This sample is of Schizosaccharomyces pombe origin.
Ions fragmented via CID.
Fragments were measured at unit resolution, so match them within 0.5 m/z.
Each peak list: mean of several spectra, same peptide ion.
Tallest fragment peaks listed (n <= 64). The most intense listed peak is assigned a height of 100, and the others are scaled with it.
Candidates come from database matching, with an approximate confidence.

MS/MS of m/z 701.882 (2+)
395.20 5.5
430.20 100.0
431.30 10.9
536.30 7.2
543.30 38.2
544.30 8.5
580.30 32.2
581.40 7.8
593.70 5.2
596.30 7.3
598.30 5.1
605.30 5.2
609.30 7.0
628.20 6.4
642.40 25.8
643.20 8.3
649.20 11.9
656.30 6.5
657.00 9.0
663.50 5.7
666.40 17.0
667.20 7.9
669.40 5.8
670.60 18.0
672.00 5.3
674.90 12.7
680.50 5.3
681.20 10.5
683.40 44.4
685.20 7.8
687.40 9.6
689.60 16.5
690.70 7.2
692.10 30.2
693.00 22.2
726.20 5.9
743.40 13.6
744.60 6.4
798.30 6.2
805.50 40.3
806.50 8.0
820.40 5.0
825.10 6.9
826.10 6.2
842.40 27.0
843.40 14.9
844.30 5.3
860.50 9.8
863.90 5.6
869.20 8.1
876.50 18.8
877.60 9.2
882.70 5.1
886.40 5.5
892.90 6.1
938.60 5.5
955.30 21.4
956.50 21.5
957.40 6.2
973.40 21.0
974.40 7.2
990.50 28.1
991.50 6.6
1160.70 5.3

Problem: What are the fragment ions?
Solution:
m/z 430.20: y4
m/z 543.30: y5
m/z 642.40: y6
m/z 805.50: y7
m/z 876.50: y8
m/z 990.50: y9
m/z 1160.70: y11
m/z 598.30: b6
m/z 860.50: b8
m/z 395.20: b4-H2O
m/z 580.30: b6-H2O
m/z 743.40: b7-H2O
m/z 842.40: b8-H2O
m/z 956.50: b9-NH3
m/z 431.30: y4+i
m/z 544.30: y5+i
m/z 581.40: b6-H2O+i
m/z 744.60: b7-H2O+i
m/z 806.50: y7+i
m/z 877.60: y8+i
m/z 957.40: b9-NH3+i
m/z 991.50: y9+i

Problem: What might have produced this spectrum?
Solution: ELGLNAYVIPGEK (prob. 0.99)

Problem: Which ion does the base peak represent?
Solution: Ion y4 is the peak at m/z 430.20: the last 4 residues (PGEK), charge 1+.

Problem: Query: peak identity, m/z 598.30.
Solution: The identity of the m/z 598.30 peak is b6: the first 6 residues (ELGLNA), charge 1+.

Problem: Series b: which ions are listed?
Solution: b6 and b8.

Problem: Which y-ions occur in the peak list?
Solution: y4, y5, y6, y7, y8, y9 and y11.